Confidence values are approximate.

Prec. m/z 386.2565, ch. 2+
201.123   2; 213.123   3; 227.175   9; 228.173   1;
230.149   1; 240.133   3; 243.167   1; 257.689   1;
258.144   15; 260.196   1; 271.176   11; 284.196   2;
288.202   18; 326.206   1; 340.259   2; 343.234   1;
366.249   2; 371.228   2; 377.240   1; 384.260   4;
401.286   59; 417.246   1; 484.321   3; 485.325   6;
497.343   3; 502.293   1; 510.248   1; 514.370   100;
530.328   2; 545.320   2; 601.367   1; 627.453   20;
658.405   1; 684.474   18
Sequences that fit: {"SLGLLLR": 0.80}
Neutral mass: 770.498 Da
Peak labels: b2 201.12 | internal LL 227.18 | a3 230.15 | b3-H2O 240.13 | y4++ 257.69 | b3 258.14 | y2-NH3 271.18 | internal LGL 284.20 | y2 288.20 | internal LLL 340.26 | a4 343.23 | b4 371.23 | y3-NH3 384.26 | y3 401.29 | y4-NH3 497.34 | y4 514.37 | y6 684.47

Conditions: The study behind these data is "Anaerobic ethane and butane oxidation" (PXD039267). The sample: organism: enrichment culture dominated by Candidatus Alkanivorans nitratireducens; material: enrichment culture cells; treatment: butane and nitrate; time: Phase 2 (nitrite reduction after nitrate depletion); setting: anaerobic bioreactor. Enzymatic digestion was performed using trypsin. Spectra were acquired by HCD fragmentation; the instrument was Q Exactive.